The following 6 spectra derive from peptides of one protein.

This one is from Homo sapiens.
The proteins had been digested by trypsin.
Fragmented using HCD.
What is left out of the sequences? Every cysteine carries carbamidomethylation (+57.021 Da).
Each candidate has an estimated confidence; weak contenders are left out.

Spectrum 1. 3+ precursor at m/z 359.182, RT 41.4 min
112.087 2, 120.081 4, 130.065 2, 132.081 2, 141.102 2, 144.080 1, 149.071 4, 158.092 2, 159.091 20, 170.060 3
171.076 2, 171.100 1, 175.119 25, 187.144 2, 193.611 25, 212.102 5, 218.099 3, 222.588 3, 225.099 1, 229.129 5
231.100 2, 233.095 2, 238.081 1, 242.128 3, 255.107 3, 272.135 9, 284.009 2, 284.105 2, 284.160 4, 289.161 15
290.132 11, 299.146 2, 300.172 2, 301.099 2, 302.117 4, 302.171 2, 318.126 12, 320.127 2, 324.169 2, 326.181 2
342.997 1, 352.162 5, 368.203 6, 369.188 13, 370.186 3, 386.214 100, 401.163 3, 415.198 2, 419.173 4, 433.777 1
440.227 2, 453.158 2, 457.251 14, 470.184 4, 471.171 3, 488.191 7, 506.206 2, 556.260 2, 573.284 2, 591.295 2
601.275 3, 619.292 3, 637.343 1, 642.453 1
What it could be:
- WMTSLAPNR [0.99]
Fragment ions:
| m/z | ion |
|---|---|
| 112.087 | imm. R-NH3 |
| 158.092 | y1-NH3+ |
| 159.091 | imm. W |
| 175.119 | y1+ |
| 193.611 | y3++ |
| 212.102 | internal PN |
| 229.129 | y4++ |
| 233.095 | internal MT |
| 272.135 | y2-NH3+ |
| 284.160 | internal TSL-H2O |
| 289.161 | y2+ |
| 290.132 | a2+ |
| 302.117 | internal MTS-H2O |
| 302.171 | internal TSL |
| 318.126 | b2+ |
| 320.127 | internal MTS |
| 368.203 | y3-H2O+ |
| 369.188 | y3-NH3+ |
| 386.214 | y3+ |
| 401.163 | b3-H2O+ |
| 419.173 | b3+ |
| 440.227 | y4-NH3+ |
| 457.251 | y4+ |
| 488.191 | b4-H2O+ |
| 506.206 | b4+ |
| 591.295 | a5+ |
| 601.275 | b5-H2O+ |
| 619.292 | b5+ |

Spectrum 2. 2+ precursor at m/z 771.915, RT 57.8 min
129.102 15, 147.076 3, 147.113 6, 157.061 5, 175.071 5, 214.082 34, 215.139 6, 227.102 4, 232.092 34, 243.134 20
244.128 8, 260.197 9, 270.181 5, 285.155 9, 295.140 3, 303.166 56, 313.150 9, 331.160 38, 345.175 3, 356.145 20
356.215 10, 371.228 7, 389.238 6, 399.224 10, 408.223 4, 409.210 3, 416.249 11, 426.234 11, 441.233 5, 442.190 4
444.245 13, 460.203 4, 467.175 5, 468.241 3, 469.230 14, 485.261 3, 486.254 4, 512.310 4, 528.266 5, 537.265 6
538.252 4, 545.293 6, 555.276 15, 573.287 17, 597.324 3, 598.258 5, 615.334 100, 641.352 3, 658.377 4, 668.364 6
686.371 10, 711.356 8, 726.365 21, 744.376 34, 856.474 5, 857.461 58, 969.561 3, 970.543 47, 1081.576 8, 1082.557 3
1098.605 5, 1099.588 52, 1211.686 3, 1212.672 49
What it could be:
- SSGVLEILQ[Deamidated]PEEIK [0.99]
Fragment ions:
| m/z | ion |
|---|---|
| 129.102 | y1-H2O+ |
| 147.076 | a2+ |
| 147.113 | y1+ |
| 157.061 | b2-H2O+ |
| 175.071 | b2+ |
| 214.082 | b3-H2O+ |
| 215.139 | internal LE-CO |
| 227.102 | internal Q[Deamidated]P |
| 232.092 | b3+ |
| 243.134 | internal LE |
| 244.128 | internal SGV |
| 260.197 | y2+ |
| 270.181 | internal GVL |
| 303.166 | a4+ |
| 313.150 | b4-H2O+ |
| 331.160 | b4+ |
| 356.145 | internal Q[Deamidated]PE |
| 356.215 | internal LEI |
| 371.228 | y3-H2O+ |
| 389.238 | y3+ |
| 399.224 | internal GVLE |
| 416.249 | a5+ |
| 426.234 | b5-H2O+ |
| 444.245 | b5+ |
| 469.230 | internal LQ[Deamidated]PE |
| 485.261 | internal EILQ[Deamidated] |
| 545.293 | a6+ |
| 555.276 | b6-H2O+ |
| 573.287 | b6+ |
| 597.324 | y5-H2O+ |
| 615.334 | y5+ |
| 658.377 | a7+ |
| 668.364 | b7-H2O+ |
| 686.371 | b7+ |
| 726.365 | y6-H2O+ |
| 744.376 | y6+ |
| 857.461 | y7+ |
| 970.543 | y8+ |
| 1081.576 | y9-H2O+ |
| 1082.557 | y9-NH3+ |
| 1099.588 | y9+ |
| 1212.672 | y10+ |

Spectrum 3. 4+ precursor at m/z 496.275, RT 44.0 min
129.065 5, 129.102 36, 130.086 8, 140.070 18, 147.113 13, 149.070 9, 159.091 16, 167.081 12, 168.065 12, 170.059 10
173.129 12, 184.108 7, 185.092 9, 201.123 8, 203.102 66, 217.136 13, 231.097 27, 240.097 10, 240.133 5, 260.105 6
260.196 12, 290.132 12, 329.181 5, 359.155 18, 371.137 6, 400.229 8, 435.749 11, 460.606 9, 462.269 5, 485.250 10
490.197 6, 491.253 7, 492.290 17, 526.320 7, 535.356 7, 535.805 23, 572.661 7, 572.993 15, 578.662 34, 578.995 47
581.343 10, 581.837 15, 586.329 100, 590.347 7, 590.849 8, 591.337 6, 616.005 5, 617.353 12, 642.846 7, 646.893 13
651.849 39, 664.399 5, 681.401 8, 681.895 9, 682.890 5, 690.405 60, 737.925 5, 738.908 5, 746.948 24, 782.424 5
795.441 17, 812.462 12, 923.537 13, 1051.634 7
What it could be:
- TEQMISIQKKMEFKIK [0.99]
Fragment ions:
| m/z | ion |
|---|---|
| 129.102 | y1-H2O+ |
| 130.086 | y1-NH3+ |
| 147.113 | y1+ |
| 203.102 | a2+ |
| 231.097 | b2+ |
| 260.196 | y2+ |
| 329.181 | internal SIQ |
| 359.155 | b3+ |
| 460.606 | y11+++ |
| 462.269 | y7++ |
| 490.197 | b4+ |
| 526.320 | y8++ |
| 535.356 | y4+ |
| 581.343 | y9-H2O++ |
| 581.837 | y9-NH3++ |
| 590.347 | y9++ |
| 590.849 | y9++ isotope |
| 646.893 | y10++ |
| 664.399 | y5+ |
| 681.401 | y11-H2O++ |
| 681.895 | y11-NH3++ |
| 690.405 | y11++ |
| 746.948 | y12++ |
| 795.441 | y6+ |
| 812.462 | y13++ |
| 923.537 | y7+ |
| 1051.634 | y8+ |

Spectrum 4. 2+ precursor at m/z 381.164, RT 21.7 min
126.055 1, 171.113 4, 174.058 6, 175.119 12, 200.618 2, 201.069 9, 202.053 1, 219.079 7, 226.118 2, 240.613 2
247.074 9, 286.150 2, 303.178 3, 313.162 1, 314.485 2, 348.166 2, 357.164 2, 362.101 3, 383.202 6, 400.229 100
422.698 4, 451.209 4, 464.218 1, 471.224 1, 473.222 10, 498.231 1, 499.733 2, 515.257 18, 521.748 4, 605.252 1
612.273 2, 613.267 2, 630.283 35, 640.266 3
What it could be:
- MDDPQR [0.99]
Fragment ions:
| m/z | ion |
|---|---|
| 175.119 | y1+ |
| 219.079 | a2+ |
| 226.118 | internal PQ |
| 247.074 | b2+ |
| 286.150 | y2-NH3+ |
| 303.178 | y2+ |
| 362.101 | b3+ |
| 383.202 | y3-NH3+ |
| 400.229 | y3+ |
| 498.231 | y4-NH3+ |
| 515.257 | y4+ |
| 612.273 | y5-H2O+ |
| 630.283 | y5+ |

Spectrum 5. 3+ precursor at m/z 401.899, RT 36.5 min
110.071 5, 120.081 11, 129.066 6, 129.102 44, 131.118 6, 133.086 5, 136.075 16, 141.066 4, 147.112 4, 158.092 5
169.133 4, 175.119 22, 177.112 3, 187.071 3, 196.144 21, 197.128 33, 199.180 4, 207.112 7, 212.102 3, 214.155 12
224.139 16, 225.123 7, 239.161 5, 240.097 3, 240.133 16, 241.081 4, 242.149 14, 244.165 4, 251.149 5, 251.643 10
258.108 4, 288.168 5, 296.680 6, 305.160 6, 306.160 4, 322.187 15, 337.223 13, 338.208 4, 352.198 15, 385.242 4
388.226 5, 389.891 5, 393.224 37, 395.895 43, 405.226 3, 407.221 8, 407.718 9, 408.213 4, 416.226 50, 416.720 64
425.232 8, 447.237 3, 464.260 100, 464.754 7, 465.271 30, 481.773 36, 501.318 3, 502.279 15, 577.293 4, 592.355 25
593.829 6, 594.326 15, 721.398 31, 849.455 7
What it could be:
- QLLQEKAAFR [0.99]
Fragment ions:
| m/z | ion |
|---|---|
| 120.081 | imm. F |
| 158.092 | y1-NH3+ |
| 175.119 | y1+ |
| 214.155 | a2+ |
| 224.139 | b2-H2O+ |
| 225.123 | b2-NH3+ |
| 240.097 | internal QE-H2O |
| 242.149 | b2+ |
| 258.108 | internal QE |
| 288.168 | y5-NH3++ |
| 296.680 | y5++ |
| 305.160 | y2-NH3+ |
| 322.187 | y2+ |
| 337.223 | b3-H2O+ |
| 338.208 | b3-NH3+ |
| 352.198 | y6-H2O++ |
| 393.224 | y3+ |
| 395.895 | parent-H2O+++ |
| 416.226 | y7-H2O++ |
| 416.720 | y7-NH3++ |
| 425.232 | y7++ |
| 447.237 | y4-NH3+ |
| 464.260 | y4+ |
| 481.773 | y8++ |
| 592.355 | y5+ |
| 594.326 | b5-H2O+ |
| 721.398 | y6+ |
| 849.455 | y7+ |

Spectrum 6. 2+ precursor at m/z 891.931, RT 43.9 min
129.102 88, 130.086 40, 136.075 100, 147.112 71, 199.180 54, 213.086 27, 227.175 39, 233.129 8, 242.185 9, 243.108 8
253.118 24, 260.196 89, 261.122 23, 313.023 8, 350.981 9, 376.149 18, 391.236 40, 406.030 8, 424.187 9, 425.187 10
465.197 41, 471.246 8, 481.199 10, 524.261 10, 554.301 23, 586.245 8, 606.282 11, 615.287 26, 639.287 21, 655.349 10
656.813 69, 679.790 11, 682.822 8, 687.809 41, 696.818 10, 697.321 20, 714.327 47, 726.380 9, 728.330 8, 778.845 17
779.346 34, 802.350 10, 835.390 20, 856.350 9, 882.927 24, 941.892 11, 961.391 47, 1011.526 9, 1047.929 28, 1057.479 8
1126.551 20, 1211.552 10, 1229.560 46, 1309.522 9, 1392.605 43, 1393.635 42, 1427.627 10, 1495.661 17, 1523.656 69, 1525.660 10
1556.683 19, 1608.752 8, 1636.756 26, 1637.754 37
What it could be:
- LLEN[Deamidated]ADDREATYMLK [0.99]
Fragment ions:
| m/z | ion |
|---|---|
| 129.102 | y1-H2O+ |
| 130.086 | y1-NH3+ |
| 136.075 | imm. Y |
| 147.112 | y1+ |
| 199.180 | a2+ |
| 227.175 | b2+ |
| 242.185 | y2-H2O+ |
| 260.196 | y2+ |
| 391.236 | y3+ |
| 465.197 | internal EATY |
| 471.246 | b4+ |
| 554.301 | y4+ |
| 606.282 | b11-H2O++ |
| 615.287 | b11++ |
| 655.349 | y5+ |
| 656.813 | y11++ |
| 687.809 | b12-H2O++ |
| 696.818 | b12++ |
| 714.327 | y12++ |
| 726.380 | y6+ |
| 778.845 | y13++ |
| 835.390 | y14++ |
| 882.927 | parent-H2O++ |
| 1011.526 | y8+ |
| 1057.479 | b9+ |
| 1126.551 | y9+ |
| 1211.552 | b11-H2O+ |
| 1229.560 | b11+ |
| 1427.627 | y12+ |
| 1495.661 | a13+ |
| 1523.656 | b13+ |
| 1556.683 | y13+ |
| 1608.752 | a14+ |
| 1636.756 | b14+ |
| 1637.754 | b14+ isotope |

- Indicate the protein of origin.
  Ephexin-1 (NGEF, Q8N5V2).

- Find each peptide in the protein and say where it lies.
  SSGVLEILQPEEIK (260-273), QLLQEKAAFR (379-388), TEQMISIQKKMEFKIK (464-479), LLENADDREATYMLK (568-582), WMTSLAPNR (592-600), MDDPQR (690-695).

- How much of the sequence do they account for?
  Covered residues: 70/710 (10%).